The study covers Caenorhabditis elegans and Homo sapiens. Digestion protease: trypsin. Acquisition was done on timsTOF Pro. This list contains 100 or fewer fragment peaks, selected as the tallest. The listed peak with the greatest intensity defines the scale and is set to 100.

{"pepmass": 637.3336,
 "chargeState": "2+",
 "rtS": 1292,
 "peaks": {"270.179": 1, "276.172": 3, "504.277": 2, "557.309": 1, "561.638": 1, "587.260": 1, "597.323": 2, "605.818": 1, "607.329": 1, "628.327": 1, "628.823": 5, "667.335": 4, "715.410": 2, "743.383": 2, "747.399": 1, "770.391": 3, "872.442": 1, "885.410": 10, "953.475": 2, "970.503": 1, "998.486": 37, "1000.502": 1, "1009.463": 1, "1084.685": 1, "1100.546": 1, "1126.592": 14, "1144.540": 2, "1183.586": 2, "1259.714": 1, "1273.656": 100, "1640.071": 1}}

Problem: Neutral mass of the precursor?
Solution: Mass (neutral) 1272.653 Da, computed as (m/z − 1.00728) × 2.

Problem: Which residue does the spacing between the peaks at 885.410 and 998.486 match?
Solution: The peaks are 113.076 apart, matching leucine or isoleucine (L/I) with residue mass 113.084.

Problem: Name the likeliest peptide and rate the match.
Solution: FKLW[+31.9898]YTLDR, 90%

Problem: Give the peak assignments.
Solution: 504.277 -> y4, 667.335 -> y5, 885.410 -> y6, 998.486 -> y7, 1126.592 -> y8, 276.172 -> b2, 607.329 -> b4, 770.391 -> b5, 628.327 -> precursor-H2O++, 628.823 -> precursor-NH3++, 1273.656 -> precursor

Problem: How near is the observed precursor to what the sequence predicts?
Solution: The error is +1.9 ppm, given a calculated m/z of 637.3324.

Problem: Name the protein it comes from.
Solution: NADH-cytochrome b5 reductase 3 (CYB5R3, P00387, Homo sapiens), residues 233 to 241.

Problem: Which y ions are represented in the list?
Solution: y4, y5, y6, y7 and y8.